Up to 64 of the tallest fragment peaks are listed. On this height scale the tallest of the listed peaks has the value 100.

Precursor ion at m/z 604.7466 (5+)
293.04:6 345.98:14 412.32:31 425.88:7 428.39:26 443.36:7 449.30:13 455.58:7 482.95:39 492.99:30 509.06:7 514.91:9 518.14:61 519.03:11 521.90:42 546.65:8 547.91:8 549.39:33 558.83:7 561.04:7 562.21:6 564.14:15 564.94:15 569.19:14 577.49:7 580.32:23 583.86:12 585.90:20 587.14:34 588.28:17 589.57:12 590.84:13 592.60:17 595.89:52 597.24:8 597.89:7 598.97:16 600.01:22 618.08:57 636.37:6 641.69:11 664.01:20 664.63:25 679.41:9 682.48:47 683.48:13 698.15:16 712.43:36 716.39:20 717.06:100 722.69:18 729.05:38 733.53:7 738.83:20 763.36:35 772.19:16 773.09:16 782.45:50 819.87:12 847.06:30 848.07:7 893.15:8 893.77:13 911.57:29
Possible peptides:
* (+304.21)-LK(+304.21)NAYEESLEHLETFK(+304.21)R (confidence 0.99)
Molecular formula: C118[13C]21H222N28[15N]6O39
Precursor error: +0.2 ppm
Matched intensity: 36%
Bonds covered: 10 of 16
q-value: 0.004
Observed mass: 3018.697 Da
Peak labels:
b2++	425.88
y4++	428.39
b3++	482.95
y5++ or y9+++	492.99
y6++	549.39
b5++	600.01
y7++	618.08
b6++	664.63
y8++	682.48
b13+++	722.69
b7++	729.05
y9++	738.83
y10++	782.45
y11++	847.06
b10++	893.77
y12++	911.57

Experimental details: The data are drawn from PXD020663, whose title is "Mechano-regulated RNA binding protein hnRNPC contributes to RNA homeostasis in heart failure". Material from Homo sapiens was analysed. Proteins were digested with trypsin. Fragmentation was carried out by CID, with Orbitrap Fusion Lumos as the instrument. Low-resolution MS/MS; allow 0.5 m/z on fragment masses.